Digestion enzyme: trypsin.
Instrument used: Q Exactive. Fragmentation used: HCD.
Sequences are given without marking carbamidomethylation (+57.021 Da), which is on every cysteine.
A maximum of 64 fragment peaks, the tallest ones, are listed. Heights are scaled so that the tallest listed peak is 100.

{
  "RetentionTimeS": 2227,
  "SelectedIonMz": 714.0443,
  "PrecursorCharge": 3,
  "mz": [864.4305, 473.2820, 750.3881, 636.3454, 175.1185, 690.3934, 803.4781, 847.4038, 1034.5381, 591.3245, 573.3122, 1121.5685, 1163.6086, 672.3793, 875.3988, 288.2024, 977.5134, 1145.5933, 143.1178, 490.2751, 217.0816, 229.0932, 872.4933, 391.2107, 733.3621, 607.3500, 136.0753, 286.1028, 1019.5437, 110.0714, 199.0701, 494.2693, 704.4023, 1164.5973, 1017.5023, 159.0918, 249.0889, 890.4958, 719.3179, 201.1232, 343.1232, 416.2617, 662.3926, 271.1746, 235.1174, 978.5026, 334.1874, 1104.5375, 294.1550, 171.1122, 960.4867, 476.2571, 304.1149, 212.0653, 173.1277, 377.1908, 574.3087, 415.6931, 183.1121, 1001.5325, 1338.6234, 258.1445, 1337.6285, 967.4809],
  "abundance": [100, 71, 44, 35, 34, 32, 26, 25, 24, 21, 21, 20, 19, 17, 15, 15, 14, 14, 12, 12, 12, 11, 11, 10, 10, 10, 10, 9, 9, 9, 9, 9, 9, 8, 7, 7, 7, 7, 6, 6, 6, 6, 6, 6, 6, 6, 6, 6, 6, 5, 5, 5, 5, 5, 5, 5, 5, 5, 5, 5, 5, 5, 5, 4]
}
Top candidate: VPHGVTVISESGINNYGQIR [almost certain, 99%]
Modified residues: none | Chemical formula: C93H150N28O30 | Share of listed intensity explained: 86% | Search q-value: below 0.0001 | Neutral mass: 2139.111 Da | Residues the ladder does not order: V1-H3, S9-E10
Annotation: 175.1185 y1 +R, 288.2024 y2 +I, 416.2617 y3 +Q, 473.2820 y4 +G, 636.3454 y5 +Y, 750.3881 y6 +N, 864.4305 y7 +N, 977.5134 y8 +I, 1034.5381 y9 +G, 1121.5685 y10 +S, 1337.6285 y12 +SE, 334.1874 b3 +VPH, 391.2107 b4 +G, 490.2751 b5 +V, 591.3245 b6 +T, 690.3934 b7 +V, 803.4781 b8 +I, 1019.5437 b10 +SE, 1163.6086 b12 +SG, 271.1746 y2-NH3, 733.3621 y6-NH3, 847.4038 y7-NH3, 960.4867 y8-NH3, 1017.5023 y9-NH3, 1104.5375 y10-NH3, 573.3122 b6-H2O, 672.3793 b7-H2O, 872.4933 b9-H2O, 1001.5325 b10-H2O, 1145.5933 b12-H2O, 662.3926 a7, 143.1178 GI-CO internal, 171.1122 GI internal, 173.1277 VT-CO internal, 183.1121 VT-H2O internal, 199.0701 SE-H2O internal, 201.1232 VT internal, 217.0816 SE internal, 229.0932 NN internal, 235.1174 PH internal, 258.1445 GVT internal, 286.1028 SES-H2O internal, 294.1550 HGV internal, 304.1149 SES internal, 110.0714 imm H, 136.0753 imm Y, 1338.6234 y12 13C